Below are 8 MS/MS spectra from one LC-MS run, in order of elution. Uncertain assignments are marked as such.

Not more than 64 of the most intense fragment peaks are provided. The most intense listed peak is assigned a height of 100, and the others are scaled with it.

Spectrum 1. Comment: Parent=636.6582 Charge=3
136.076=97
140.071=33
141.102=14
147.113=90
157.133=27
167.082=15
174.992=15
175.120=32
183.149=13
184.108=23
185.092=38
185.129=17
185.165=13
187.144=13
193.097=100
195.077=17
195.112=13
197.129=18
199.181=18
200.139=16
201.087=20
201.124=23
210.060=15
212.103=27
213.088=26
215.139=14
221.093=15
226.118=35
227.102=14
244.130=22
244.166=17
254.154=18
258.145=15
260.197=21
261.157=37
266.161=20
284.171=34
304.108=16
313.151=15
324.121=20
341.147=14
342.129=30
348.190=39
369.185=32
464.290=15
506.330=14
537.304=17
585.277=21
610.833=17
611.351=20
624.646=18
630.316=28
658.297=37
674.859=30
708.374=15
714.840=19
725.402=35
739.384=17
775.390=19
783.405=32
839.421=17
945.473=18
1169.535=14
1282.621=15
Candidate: QTEAEQFVRDELLSNK with an M+1 precursor
Confidence: high, 99%
Close rivals: none found
Formula: C81H131N23O30
Peak identities:
136.076=97 (?)
140.071=33 (?)
141.102=14 (?)
147.113=90 (y1)
157.133=27 (?)
167.082=15 (?)
174.992=15 (?)
175.120=32 (?)
183.149=13 (?)
184.108=23 (?)
185.092=38 (?)
185.129=17 (?)
185.165=13 (?)
187.144=13 (?)
193.097=100 (?)
195.077=17 (?)
195.112=13 (?)
197.129=18 (?)
199.181=18 (?)
200.139=16 (?)
201.087=20 (?)
201.124=23 (?)
210.060=15 (?)
212.103=27 (b2-H2O)
213.088=26 (b2-NH3)
215.139=14 (?)
221.093=15 (?)
226.118=35 (?)
227.102=14 (?)
244.130=22 (y2-NH3)
244.166=17 (?)
254.154=18 (?)
258.145=15 (?)
260.197=21 (?)
261.157=37 (y2)
266.161=20 (?)
284.171=34 (?)
304.108=16 (?)
313.151=15 (?)
324.121=20 (?)
341.147=14 (b3-H2O)
342.129=30 (b3-NH3)
348.190=39 (y3)
369.185=32 (?)
464.290=15 (?)
506.330=14 (?)
537.304=17 (y9^2)
585.277=21 (?)
610.833=17 (y10^2)
611.351=20 (?)
624.646=18 (?)
630.316=28 (precursor-H2O^3)
658.297=37 (b11-H2O^2)
674.859=30 (y11^2)
708.374=15 (?)
714.840=19 (b12-H2O^2)
725.402=35 (?)
739.384=17 (y12^2)
775.390=19 (?)
783.405=32 (?)
839.421=17 (y14^2)
945.473=18 (?)
1169.535=14 (?)
1282.621=15 (?)

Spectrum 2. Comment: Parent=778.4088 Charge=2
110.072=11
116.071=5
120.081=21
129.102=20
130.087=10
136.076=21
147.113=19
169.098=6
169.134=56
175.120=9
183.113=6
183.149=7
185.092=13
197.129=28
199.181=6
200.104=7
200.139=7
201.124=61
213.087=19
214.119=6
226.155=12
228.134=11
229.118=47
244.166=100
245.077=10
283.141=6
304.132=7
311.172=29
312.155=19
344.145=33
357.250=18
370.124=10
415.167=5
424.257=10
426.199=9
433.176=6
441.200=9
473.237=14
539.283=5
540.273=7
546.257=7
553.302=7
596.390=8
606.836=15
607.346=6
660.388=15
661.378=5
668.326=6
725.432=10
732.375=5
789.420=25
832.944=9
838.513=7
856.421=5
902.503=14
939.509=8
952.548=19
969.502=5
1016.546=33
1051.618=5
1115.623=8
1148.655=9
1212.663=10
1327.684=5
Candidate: VEDPVNLEGM[Oxidation]VLPK
Confidence: high, 99%
Close rivals: none found
Formula: C68H114N16O23S
Peak identities:
110.072=11 (?)
116.071=5 (?)
120.081=21 (?)
129.102=20 (y1-H2O)
130.087=10 (y1-NH3)
136.076=21 (?)
147.113=19 (y1)
169.098=6 (?)
169.134=56 (internal PV-CO)
175.120=9 (?)
183.113=6 (?)
183.149=7 (?)
185.092=13 (internal DP-CO)
197.129=28 (internal PV)
199.181=6 (?)
200.104=7 (?)
200.139=7 (internal NL-CO)
201.124=61 (a2)
213.087=19 (internal DP)
214.119=6 (internal VN)
226.155=12 (y2-H2O)
228.134=11 (internal NL)
229.118=47 (b2)
244.166=100 (y2)
245.077=10 (internal ED)
283.141=6 (?)
304.132=7 (internal GM[Oxidation]V)
311.172=29 (internal PVN)
312.155=19 (internal DPV)
344.145=33 (b3)
357.250=18 (y3)
370.124=10 (?)
415.167=5 (?)
424.257=10 (internal PVNL)
426.199=9 (internal DPVN)
433.176=6 (internal EGM[Oxidation]V)
441.200=9 (b4)
473.237=14 (?)
539.283=5 (?)
540.273=7 (b5)
546.257=7 (?)
553.302=7 (internal PVNLE)
596.390=8 (?)
606.836=15 (y11^2)
607.346=6 (?)
660.388=15 (?)
661.378=5 (?)
668.326=6 (?)
725.432=10 (?)
732.375=5 (?)
789.420=25 (y7)
832.944=9 (?)
838.513=7 (?)
856.421=5 (?)
902.503=14 (y8)
939.509=8 (?)
952.548=19 (y9-CH4SO)
969.502=5 (?)
1016.546=33 (y9)
1051.618=5 (y10-CH4SO)
1115.623=8 (y10)
1148.655=9 (?)
1212.663=10 (y11)
1327.684=5 (y12)

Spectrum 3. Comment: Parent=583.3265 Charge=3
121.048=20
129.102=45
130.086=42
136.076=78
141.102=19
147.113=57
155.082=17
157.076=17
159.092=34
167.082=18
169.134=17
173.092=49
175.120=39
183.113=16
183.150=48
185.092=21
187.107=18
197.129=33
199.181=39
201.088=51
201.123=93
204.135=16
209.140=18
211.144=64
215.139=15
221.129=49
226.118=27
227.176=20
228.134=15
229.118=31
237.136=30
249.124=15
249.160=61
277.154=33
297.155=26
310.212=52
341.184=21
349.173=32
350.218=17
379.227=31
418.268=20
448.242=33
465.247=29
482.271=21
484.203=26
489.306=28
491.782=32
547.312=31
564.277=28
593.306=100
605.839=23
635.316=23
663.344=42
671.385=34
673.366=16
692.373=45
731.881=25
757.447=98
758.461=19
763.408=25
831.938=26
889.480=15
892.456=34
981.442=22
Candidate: HVIDQVAEVPLVVSDK
Confidence: high, 99%
Close rivals: none found
Formula: C78H130N20O25
Peak identities:
121.048=20 (?)
129.102=45 (y1-H2O)
130.086=42 (y1-NH3)
136.076=78 (?)
141.102=19 (?)
147.113=57 (y1)
155.082=17 (?)
157.076=17 (?)
159.092=34 (?)
167.082=18 (?)
169.134=17 (?)
173.092=49 (?)
175.120=39 (?)
183.113=16 (?)
183.150=48 (?)
185.092=21 (?)
187.107=18 (?)
197.129=33 (?)
199.181=39 (?)
201.088=51 (?)
201.123=93 (?)
204.135=16 (?)
209.140=18 (a2)
211.144=64 (?)
215.139=15 (?)
221.129=49 (?)
226.118=27 (?)
227.176=20 (?)
228.134=15 (?)
229.118=31 (?)
237.136=30 (b2)
249.124=15 (?)
249.160=61 (?)
277.154=33 (?)
297.155=26 (b5^2)
310.212=52 (internal VPL)
341.184=21 (?)
349.173=32 (y3)
350.218=17 (b3)
379.227=31 (y7^2)
418.268=20 (?)
448.242=33 (y4)
465.247=29 (b4)
482.271=21 (?)
484.203=26 (?)
489.306=28 (?)
491.782=32 (?)
547.312=31 (y5)
564.277=28 (?)
593.306=100 (b5)
605.839=23 (?)
635.316=23 (?)
663.344=42 (?)
671.385=34 (?)
673.366=16 (?)
692.373=45 (b6)
731.881=25 (?)
757.447=98 (y7)
758.461=19 (?)
763.408=25 (b7)
831.938=26 (?)
889.480=15 (?)
892.456=34 (b8)
981.442=22 (?)

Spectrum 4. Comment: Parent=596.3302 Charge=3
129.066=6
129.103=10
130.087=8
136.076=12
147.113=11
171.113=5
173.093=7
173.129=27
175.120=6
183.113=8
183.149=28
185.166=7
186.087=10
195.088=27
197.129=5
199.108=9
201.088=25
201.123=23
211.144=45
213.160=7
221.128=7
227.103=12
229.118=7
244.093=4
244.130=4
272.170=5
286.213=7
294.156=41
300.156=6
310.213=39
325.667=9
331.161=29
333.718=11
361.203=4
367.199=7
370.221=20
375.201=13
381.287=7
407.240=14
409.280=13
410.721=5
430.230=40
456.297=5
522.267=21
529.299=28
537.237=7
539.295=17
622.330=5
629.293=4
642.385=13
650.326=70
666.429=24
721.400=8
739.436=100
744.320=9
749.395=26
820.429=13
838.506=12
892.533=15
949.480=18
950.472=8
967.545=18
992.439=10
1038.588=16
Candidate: GHVIDQVAEVPLVVSD[Dehydrated]K
Confidence: fairly high, 85%
Close rivals: GHVIDQVAEVPLVVS[Dehydrated]DK, very low, 5%
The doubt is over which residue is modified.
Formula: C80H131N21O25
Peak identities, assuming the first:
129.066=6 (?)
129.103=10 (y1-H2O)
130.087=8 (y1-NH3)
136.076=12 (?)
147.113=11 (y1)
171.113=5 (internal VA)
173.093=7 (internal AE-CO)
173.129=27 (?)
175.120=6 (?)
183.113=8 (?)
183.149=28 (internal PL-CO)
185.166=7 (internal VI-CO)
186.087=10 (?)
195.088=27 (b2)
197.129=5 (internal VP)
199.108=9 (?)
201.088=25 (internal AE)
201.123=23 (internal ID-CO)
211.144=45 (internal PL)
213.160=7 (internal VI)
221.128=7 (?)
227.103=12 (y2-NH3)
229.118=7 (internal ID)
244.093=4 (internal DQ)
244.130=4 (y2)
272.170=5 (?)
286.213=7 (?)
294.156=41 (b3)
300.156=6 (internal VAE)
310.213=39 (internal VPL)
325.667=9 (b6^2)
331.161=29 (y3)
333.718=11 (?)
361.203=4 (?)
367.199=7 (?)
370.221=20 (y7^2)
375.201=13 (b7^2)
381.287=7 (?)
407.240=14 (b4)
409.280=13 (internal VPLV)
410.721=5 (b8^2)
430.230=40 (y4)
456.297=5 (?)
522.267=21 (b5)
529.299=28 (y5)
537.237=7 (?)
539.295=17 (?)
622.330=5 (a6)
629.293=4 (?)
642.385=13 (y6)
650.326=70 (b6)
666.429=24 (?)
721.400=8 (a7)
739.436=100 (y7)
744.320=9 (?)
749.395=26 (b7)
820.429=13 (b8)
838.506=12 (y8)
892.533=15 (?)
949.480=18 (b9)
950.472=8 (?)
967.545=18 (y9)
992.439=10 (?)
1038.588=16 (y10)

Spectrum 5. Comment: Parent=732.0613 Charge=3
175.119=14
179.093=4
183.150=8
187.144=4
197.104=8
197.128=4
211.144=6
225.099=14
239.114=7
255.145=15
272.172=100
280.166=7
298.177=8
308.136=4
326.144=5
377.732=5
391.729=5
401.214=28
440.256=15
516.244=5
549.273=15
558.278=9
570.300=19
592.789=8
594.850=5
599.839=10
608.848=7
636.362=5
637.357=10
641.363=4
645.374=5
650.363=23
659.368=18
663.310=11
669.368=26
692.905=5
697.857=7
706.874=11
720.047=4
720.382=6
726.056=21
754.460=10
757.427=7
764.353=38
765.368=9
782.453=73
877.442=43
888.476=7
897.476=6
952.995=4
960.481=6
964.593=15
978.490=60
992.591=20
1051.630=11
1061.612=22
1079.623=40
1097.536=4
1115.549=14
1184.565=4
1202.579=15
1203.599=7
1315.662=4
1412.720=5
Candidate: QLRGDVLPLSHTITFDEPR
Confidence: high, 99%
Close rivals: none found
Formula: C97H156N28O30
Peak identities:
175.119=14 (y1)
179.093=4 (?)
183.150=8 (internal LP-CO)
187.144=4 (?)
197.104=8 (internal SH-CO)
197.128=4 (?)
211.144=6 (internal LP)
225.099=14 (internal SH)
239.114=7 (internal HT)
255.145=15 (y2-NH3)
272.172=100 (y2)
280.166=7 (internal PLS-H2O)
298.177=8 (internal PLS)
308.136=4 (internal SHT-H2O)
326.144=5 (internal SHT)
377.732=5 (?)
391.729=5 (b7^2)
401.214=28 (y3)
440.256=15 (b8^2)
516.244=5 (y4)
549.273=15 (y9-H2O^2)
558.278=9 (y9^2)
570.300=19 (b5)
592.789=8 (y10-H2O^2)
594.850=5 (?)
599.839=10 (b11-H2O^2)
608.848=7 (b11^2)
636.362=5 (?)
637.357=10 (?)
641.363=4 (?)
645.374=5 (?)
650.363=23 (b12-H2O^2)
659.368=18 (b12^2)
663.310=11 (y5)
669.368=26 (b6)
692.905=5 (?)
697.857=7 (y12-H2O^2)
706.874=11 (?)
720.047=4 (?)
720.382=6 (?)
726.056=21 (precursor-H2O^3)
754.460=10 (a7)
757.427=7 (b14-H2O^2)
764.353=38 (y6)
765.368=9 (?)
782.453=73 (b7)
877.442=43 (y7)
888.476=7 (b16-H2O^2)
897.476=6 (b16^2)
952.995=4 (b17-H2O^2)
960.481=6 (y8-H2O)
964.593=15 (a9)
978.490=60 (y8)
992.591=20 (b9)
1051.630=11 (a10)
1061.612=22 (b10-H2O)
1079.623=40 (b10)
1097.536=4 (y9-H2O)
1115.549=14 (y9)
1184.565=4 (y10-H2O)
1202.579=15 (y10)
1203.599=7 (?)
1315.662=4 (y11)
1412.720=5 (y12)

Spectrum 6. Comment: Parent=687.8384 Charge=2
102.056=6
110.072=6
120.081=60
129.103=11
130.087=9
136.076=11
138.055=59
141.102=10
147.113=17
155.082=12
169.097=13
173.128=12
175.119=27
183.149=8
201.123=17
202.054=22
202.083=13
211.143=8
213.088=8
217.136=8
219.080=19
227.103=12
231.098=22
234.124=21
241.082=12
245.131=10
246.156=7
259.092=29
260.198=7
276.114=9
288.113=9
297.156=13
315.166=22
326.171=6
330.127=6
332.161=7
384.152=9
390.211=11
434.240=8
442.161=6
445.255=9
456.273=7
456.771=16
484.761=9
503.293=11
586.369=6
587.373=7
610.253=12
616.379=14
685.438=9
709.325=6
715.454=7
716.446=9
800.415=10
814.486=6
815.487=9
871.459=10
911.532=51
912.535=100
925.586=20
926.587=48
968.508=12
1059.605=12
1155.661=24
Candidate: EEFPAYYDVIK with an M+1 precursor
Confidence: fairly high, 90%
Close rivals: none found
Formula: C66H92N12O20
Peak identities:
102.056=6 (a1)
110.072=6 (?)
120.081=60 (Imm-F)
129.103=11 (y1-H2O)
130.087=9 (y1-NH3)
136.076=11 (Imm-Y)
138.055=59 (?)
141.102=10 (?)
147.113=17 (y1)
155.082=12 (?)
169.097=13 (?)
173.128=12 (?)
175.119=27 (?)
183.149=8 (?)
201.123=17 (?)
202.054=22 (?)
202.083=13 (?)
211.143=8 (?)
213.088=8 (?)
217.136=8 (?)
219.080=19 (?)
227.103=12 (?)
231.098=22 (a2)
234.124=21 (?)
241.082=12 (b2-H2O)
245.131=10 (?)
246.156=7 (?)
259.092=29 (b2)
260.198=7 (y2)
276.114=9 (?)
288.113=9 (?)
297.156=13 (?)
315.166=22 (?)
326.171=6 (?)
330.127=6 (?)
332.161=7 (internal PAY)
384.152=9 (?)
390.211=11 (?)
434.240=8 (?)
442.161=6 (internal YYD)
445.255=9 (?)
456.273=7 (?)
456.771=16 (?)
484.761=9 (y8^2)
503.293=11 (?)
586.369=6 (?)
587.373=7 (?)
610.253=12 (internal PAYYD)
616.379=14 (?)
685.438=9 (?)
709.325=6 (?)
715.454=7 (?)
716.446=9 (?)
800.415=10 (y6)
814.486=6 (?)
815.487=9 (?)
871.459=10 (y7)
911.532=51 (?)
912.535=100 (?)
925.586=20 (?)
926.587=48 (?)
968.508=12 (y8)
1059.605=12 (?)
1155.661=24 (?)

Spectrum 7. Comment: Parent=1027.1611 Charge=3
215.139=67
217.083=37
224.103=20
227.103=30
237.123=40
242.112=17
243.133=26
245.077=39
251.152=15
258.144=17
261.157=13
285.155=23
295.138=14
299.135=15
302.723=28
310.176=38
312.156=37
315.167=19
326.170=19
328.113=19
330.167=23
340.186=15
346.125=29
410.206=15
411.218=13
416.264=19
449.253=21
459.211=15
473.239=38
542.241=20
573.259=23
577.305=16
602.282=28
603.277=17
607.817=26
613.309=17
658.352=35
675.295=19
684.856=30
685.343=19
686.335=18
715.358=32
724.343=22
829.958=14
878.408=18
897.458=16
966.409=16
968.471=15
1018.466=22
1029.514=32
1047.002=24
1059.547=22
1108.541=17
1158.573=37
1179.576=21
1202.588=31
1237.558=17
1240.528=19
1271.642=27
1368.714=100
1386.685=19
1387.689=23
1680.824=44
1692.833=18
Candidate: LTDETDPTIHM[Oxidation]QPGSAPLESNLLEYYK with an M+1 precursor
Confidence: fairly high, 90%
Close rivals: LTDETDPTIHMQP[Oxidation]GSAPLESNLLEYYK with an M+1 precursor, very low, 5%
The doubt is over which residue is modified.
Formula: C135H208N32O48S
Peak identities, assuming the first:
215.139=67 (b2)
217.083=37 (internal TD)
224.103=20 (internal PGS-H2O)
227.103=30 (?)
237.123=40 (y3^2)
242.112=17 (internal PGS)
243.133=26 (internal LE)
245.077=39 (internal DE)
251.152=15 (internal IH)
258.144=17 (?)
261.157=13 (?)
285.155=23 (?)
295.138=14 (?)
299.135=15 (?)
302.723=28 (?)
310.176=38 (y2)
312.156=37 (b3-H2O)
315.167=19 (internal SNL)
326.170=19 (?)
328.113=19 (internal TDE-H2O)
330.167=23 (b3)
340.186=15 (internal PLE)
346.125=29 (internal TDE)
410.206=15 (internal PGSAP)
411.218=13 (?)
416.264=19 (?)
449.253=21 (internal PTIH)
459.211=15 (b4)
473.239=38 (y3)
542.241=20 (b5-H2O)
573.259=23 (?)
577.305=16 (?)
602.282=28 (y4)
603.277=17 (?)
607.817=26 (?)
613.309=17 (?)
658.352=35 (?)
675.295=19 (b6)
684.856=30 (y11^2)
685.343=19 (?)
686.335=18 (?)
715.358=32 (y5)
724.343=22 (internal PTIHM[Oxidation]Q)
829.958=14 (?)
878.408=18 (?)
897.458=16 (?)
966.409=16 (?)
968.471=15 (b9-H2O)
1018.466=22 (?)
1029.514=32 (y8)
1047.002=24 (y18^2)
1059.547=22 (?)
1108.541=17 (?)
1158.573=37 (y9)
1179.576=21 (?)
1202.588=31 (y21^2)
1237.558=17 (?)
1240.528=19 (?)
1271.642=27 (y10)
1368.714=100 (y11)
1386.685=19 (?)
1387.689=23 (?)
1680.824=44 (y15)
1692.833=18 (?)

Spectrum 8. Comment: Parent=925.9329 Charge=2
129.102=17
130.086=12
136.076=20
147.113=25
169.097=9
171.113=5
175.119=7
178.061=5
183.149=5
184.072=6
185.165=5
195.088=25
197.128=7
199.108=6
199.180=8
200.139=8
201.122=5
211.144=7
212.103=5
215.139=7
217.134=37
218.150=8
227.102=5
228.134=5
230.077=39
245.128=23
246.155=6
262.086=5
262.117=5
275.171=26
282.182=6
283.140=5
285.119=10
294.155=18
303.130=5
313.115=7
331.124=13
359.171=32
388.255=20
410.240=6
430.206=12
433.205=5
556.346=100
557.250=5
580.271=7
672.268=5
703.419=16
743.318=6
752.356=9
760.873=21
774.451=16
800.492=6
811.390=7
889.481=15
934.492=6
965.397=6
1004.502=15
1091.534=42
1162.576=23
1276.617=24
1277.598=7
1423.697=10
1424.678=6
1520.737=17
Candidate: N[Deamidated]NTPFNASDDAFPALGAK
Confidence: low, 50%
Close rivals: NN[Deamidated]TPFNASDDAFPALGAK, low, 45%
The doubt is over which residue is modified.
Peak identities, assuming the first:
129.102=17 (y1-H2O)
130.086=12 (y1-NH3)
136.076=20 (?)
147.113=25 (y1)
169.097=9 (internal PA)
171.113=5 (internal LG)
175.119=7 (?)
178.061=5 (?)
183.149=5 (?)
184.072=6 (?)
185.165=5 (?)
195.088=25 (?)
197.128=7 (?)
199.108=6 (internal TP)
199.180=8 (?)
200.139=8 (y2-H2O)
201.122=5 (y2-NH3)
211.144=7 (?)
212.103=5 (?)
215.139=7 (?)
217.134=37 (internal PF-CO)
218.150=8 (y2)
227.102=5 (?)
228.134=5 (?)
230.077=39 (b2)
245.128=23 (internal PF)
246.155=6 (?)
262.086=5 (?)
262.117=5 (internal FN)
275.171=26 (y3)
282.182=6 (internal PAL)
283.140=5 (?)
285.119=10 (?)
294.155=18 (?)
303.130=5 (a3)
313.115=7 (b3-H2O)
331.124=13 (b3)
359.171=32 (internal PFN)
388.255=20 (y4)
410.240=6 (internal PALGA)
430.206=12 (internal PFNA)
433.205=5 (?)
556.346=100 (y6)
557.250=5 (?)
580.271=7 (?)
672.268=5 (b6-NH3)
703.419=16 (y7)
743.318=6 (?)
752.356=9 (y15-NH3^2)
760.873=21 (y15^2)
774.451=16 (y8)
800.492=6 (?)
811.390=7 (y16^2)
889.481=15 (y9)
934.492=6 (?)
965.397=6 (?)
1004.502=15 (y10)
1091.534=42 (y11)
1162.576=23 (y12)
1276.617=24 (y13)
1277.598=7 (?)
1423.697=10 (y14)
1424.678=6 (?)
1520.737=17 (y15)

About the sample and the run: Organisms in this study: Caenorhabditis elegans and Homo sapiens. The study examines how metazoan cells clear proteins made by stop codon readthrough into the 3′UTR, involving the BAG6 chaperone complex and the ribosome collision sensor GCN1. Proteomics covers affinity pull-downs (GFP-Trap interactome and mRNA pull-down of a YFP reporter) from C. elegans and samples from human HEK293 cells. The proteins had been digested by trypsin. Fragmentation by HCD; spectra measured on Q Exactive HF.